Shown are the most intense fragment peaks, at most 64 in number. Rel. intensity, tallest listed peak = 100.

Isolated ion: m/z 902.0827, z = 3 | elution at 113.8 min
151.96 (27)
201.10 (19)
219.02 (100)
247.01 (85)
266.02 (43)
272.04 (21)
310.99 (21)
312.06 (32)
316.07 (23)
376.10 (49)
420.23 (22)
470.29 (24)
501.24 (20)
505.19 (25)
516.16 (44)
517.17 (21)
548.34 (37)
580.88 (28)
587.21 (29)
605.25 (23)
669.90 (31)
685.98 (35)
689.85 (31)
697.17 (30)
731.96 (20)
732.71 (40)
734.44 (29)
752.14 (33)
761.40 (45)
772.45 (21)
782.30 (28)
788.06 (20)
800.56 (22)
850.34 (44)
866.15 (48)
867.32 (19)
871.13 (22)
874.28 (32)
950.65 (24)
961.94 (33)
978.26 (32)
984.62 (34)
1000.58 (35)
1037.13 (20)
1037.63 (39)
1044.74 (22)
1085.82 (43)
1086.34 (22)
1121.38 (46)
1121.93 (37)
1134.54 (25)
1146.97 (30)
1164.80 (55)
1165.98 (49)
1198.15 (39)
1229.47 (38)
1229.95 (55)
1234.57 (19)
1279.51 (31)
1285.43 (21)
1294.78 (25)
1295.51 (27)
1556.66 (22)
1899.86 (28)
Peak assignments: 219.02 = a2+ | 247.01 = b2+ | 376.10 = b3+ | 501.24 = y4-NH3+ | 516.16 = b5-H2O+ | 517.17 = b5-H2O+ iso1 | 587.21 = b6-H2O+ | 605.25 = b6+ | 734.44 = b7+ | 761.40 = y7+ | 874.28 = y8+ | 950.65 = y16++ | 1037.63 = y9+ | 1086.34 = y19++ | 1121.38 = y20++ | 1164.80 = y21++ | 1229.95 = y22++ | 1279.51 = y23++ | 1294.78 = y11+ | 1899.86 = y16+
Interpretation: M(ox)VESAAEASEELM(ox)EKYLGGEELTR [99%]
Elemental formula: C112H182N28O45S2 | Calculated monoisotopic mass: 2703.2255 Da | Error: +0.3 ppm | Source protein: Elongation factor G (fusA, Q0K611) | Position in protein: 222-245 | Precursor neutral mass: 2703.226 Da

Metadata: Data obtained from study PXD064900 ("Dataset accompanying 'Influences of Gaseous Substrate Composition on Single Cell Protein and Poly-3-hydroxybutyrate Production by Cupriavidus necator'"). The origin of the sample is Cupriavidus necator H16. Experimental condition: strain: H16 (ATCC 17699); material: cell pellet; medium: defined minimal medium DSM 55 modified. The digesting enzyme was trypsin. Instrument for these spectra: Orbitrap Fusion Lumos. MS2 resolution: low (0.5 m/z tolerance).